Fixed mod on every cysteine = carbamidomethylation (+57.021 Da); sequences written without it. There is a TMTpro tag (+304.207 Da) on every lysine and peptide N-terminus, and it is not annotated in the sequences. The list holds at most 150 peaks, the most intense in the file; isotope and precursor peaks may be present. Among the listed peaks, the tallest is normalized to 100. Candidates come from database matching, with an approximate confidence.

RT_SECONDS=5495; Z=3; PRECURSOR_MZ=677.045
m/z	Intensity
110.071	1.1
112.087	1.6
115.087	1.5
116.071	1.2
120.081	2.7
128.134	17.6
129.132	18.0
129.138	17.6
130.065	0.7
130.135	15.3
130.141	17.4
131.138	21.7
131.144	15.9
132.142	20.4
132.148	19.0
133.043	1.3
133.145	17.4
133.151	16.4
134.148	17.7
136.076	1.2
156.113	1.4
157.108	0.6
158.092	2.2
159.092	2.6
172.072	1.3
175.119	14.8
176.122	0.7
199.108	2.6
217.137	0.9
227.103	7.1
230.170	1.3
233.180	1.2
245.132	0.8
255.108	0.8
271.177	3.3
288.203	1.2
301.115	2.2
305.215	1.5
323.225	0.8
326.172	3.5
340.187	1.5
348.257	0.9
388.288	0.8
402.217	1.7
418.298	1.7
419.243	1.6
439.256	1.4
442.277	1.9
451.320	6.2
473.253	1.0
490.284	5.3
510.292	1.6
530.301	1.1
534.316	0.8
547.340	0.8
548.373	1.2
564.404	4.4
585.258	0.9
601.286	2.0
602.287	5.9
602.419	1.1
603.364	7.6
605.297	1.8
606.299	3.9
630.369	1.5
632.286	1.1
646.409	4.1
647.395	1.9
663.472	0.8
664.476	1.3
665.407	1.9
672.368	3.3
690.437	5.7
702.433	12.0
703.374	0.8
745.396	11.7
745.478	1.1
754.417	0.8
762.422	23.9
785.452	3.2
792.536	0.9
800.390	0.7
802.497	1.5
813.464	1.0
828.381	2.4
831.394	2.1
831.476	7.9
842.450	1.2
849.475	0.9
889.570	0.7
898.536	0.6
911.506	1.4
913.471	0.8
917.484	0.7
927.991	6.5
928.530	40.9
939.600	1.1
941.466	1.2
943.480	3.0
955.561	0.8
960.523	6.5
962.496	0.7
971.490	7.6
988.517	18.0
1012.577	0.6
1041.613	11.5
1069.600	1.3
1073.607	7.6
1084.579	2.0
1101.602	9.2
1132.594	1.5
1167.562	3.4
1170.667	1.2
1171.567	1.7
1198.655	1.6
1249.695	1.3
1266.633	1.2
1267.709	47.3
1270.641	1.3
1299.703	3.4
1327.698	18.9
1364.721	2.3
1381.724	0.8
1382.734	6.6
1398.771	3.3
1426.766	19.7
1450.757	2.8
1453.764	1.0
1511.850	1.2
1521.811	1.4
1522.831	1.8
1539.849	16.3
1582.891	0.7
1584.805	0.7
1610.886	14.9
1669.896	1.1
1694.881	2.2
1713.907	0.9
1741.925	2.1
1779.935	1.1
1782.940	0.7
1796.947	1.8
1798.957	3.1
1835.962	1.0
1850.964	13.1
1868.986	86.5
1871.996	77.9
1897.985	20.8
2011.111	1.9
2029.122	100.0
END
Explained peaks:
y1 175.119
y2 288.203
y3 419.243
y4 490.284
y5 603.364
y6 702.433
y7 831.476
y8 928.530
y9 1041.613
y11 1267.709
y12 1382.734
b2 647.395
b3 762.422
b5 988.517
b6 1101.602
b7 1198.655
b8 1327.698
b9 1426.766
b10 1539.849
b11 1610.886
b12 1741.925
y1-H2O 157.108
y1-NH3 158.092
y2-NH3 271.177
y3-NH3 402.217
y4-NH3 473.253
y7-H2O 813.464
y8-NH3 911.506
y11-H2O 1249.695
y12-H2O 1364.721
b2-NH3 630.369
b3-NH3 745.396
b4-NH3 842.450
b5-NH3 971.490
b6-NH3 1084.579
b10-NH3 1522.831
a5 960.523
a6 1073.607
a7 1170.667
a8 1299.703
a9 1398.771
a10 1511.850
a11 1582.891
precursor 2029.122
int. PE-CO 199.108
int. ML-CO 217.137
int. PE 227.103
int. ML 245.132
int. PEV 326.172
int. PEL 340.187
int. LPEV 439.256
int. PEVLA 510.292
Imm-R-NH3 112.087
Imm-W 159.092
tag ion 305.215
tag reporter 128.134
tag reporter 129.132
tag reporter 129.138
tag reporter 130.135
tag reporter 130.141
tag reporter 131.138
tag reporter 131.144
tag reporter 132.142
tag reporter 132.148
tag reporter 133.145
tag reporter 133.151
tag reporter 134.148
y1 isotope 176.122
Putative peptide: WRDPELPEVLAMLR, probability 0.99
PTMs: only the fixed ones
Formula: C86[13C]7H150N22[15N]2O24S
Calculated monoisotopic mass: 2028.1151 Da
Bonds covered: 11 of 13
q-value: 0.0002
Measured neutral mass: 2028.113 Da
Probably mixed in: ILDVGCGGGLLTEPLGR (3+, m/z 677.71): y4 442.277, b3 646.409, y6 672.368, b4 745.478, y7 785.452, b5 802.497, y8 898.536, y9 955.561, y10 1012.577, y11 1069.600

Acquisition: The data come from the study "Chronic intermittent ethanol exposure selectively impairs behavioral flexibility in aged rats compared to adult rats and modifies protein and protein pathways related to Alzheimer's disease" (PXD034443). Species: Rattus norvegicus. The sample: material: hippocampus; time: aged (70 weeks old at start); tmt mix: ethanol gavage and water gavage rats; fraction: 8. Proteins were proteolysed with trypsin. Recorded on Q Exactive HF.